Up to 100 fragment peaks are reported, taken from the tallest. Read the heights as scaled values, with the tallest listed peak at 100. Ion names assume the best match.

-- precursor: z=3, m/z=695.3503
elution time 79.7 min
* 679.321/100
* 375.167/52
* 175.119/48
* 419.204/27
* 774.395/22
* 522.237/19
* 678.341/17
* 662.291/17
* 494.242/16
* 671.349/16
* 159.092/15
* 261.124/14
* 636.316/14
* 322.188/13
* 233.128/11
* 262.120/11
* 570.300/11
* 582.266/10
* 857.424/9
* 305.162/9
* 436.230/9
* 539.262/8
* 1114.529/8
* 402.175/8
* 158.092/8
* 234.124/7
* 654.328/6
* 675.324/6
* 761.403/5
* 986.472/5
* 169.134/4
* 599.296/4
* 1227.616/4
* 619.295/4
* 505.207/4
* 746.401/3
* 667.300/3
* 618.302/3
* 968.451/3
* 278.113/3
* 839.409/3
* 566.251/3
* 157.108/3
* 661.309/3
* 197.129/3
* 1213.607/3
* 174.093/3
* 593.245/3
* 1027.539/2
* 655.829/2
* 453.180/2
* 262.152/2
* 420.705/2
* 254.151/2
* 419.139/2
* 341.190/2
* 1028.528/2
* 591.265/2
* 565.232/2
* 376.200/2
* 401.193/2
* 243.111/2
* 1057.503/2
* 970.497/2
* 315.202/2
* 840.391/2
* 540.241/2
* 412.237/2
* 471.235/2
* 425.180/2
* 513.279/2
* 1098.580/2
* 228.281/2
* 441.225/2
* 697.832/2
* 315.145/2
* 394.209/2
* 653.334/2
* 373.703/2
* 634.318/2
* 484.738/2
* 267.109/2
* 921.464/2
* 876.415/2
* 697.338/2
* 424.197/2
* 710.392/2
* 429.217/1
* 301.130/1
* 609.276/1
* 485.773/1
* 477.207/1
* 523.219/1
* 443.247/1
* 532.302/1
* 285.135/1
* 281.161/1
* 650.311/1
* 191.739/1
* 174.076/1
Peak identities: 341.19 -> y2 +H(cam)K, 412.24 -> y3 +A, 513.28 -> y4 +T, 570.30 -> y5 +G, 671.35 -> y6 +T, 857.42 -> y7 +W, 429.22 -> y7++, 986.47 -> y8 +E, 1057.50 -> y9 +A, 1114.53 -> y10 +G, 1213.61 -> y11 +V, 655.83 -> y12++ +P, 471.24 -> b4, 618.30 -> b5 +F, 675.32 -> b6 +G, 774.40 -> b7 +V, 436.23 -> b8++ +P, 1027.54 -> b10 +VG, 1098.58 -> b11 +A, 1227.62 -> b12 +E, 653.33 -> y6-H2O, 654.33 -> y6-NH3, 839.41 -> y7-H2O, 840.39 -> y7-NH3, 420.71 -> y7-NH3++, 968.45 -> y8-H2O, 484.74 -> y8-H2O++, 746.40 -> a7, 254.15 -> int(GVP), 424.20 -> int(GTAH(cam)), 441.23 -> int(HFGV), 159.09 -> imm(W)
Peptide candidates:
- VAYHFGVPVGAEWTGTAH(cam)K [65%]
- VAYHFGVPVGAEWTGTAHK(cam) [10%]
The fragments leave the site open.

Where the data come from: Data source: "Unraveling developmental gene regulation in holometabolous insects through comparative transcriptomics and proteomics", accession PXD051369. Derived from Bombyx mori. The sample: material: whole animal; time: egg, freshly laid (white); stage: egg. Digestion protease: trypsin. Mass spectrometer: Orbitrap Exploris 480. Fragmentation method: HCD.